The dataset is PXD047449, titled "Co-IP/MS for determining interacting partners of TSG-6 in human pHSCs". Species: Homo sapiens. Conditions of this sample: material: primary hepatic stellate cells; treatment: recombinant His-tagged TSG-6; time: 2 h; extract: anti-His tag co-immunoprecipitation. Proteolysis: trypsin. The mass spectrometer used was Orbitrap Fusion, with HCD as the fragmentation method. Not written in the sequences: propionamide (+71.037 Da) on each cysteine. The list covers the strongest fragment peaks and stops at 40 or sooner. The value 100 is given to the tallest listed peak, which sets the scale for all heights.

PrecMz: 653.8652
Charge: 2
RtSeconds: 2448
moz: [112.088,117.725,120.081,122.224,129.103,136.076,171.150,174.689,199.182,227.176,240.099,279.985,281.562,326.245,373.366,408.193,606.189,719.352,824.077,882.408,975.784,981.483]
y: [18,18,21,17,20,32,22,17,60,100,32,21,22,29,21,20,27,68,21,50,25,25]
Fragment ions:
981.48	y7
227.18	b2 +LL
326.25	b3 +V
199.18	a2
112.09	imm(R-NH3)
Proposed sequence: LLVHQRM(+15.99)HTR (0.60)
Neutral mass: 1305.716 Da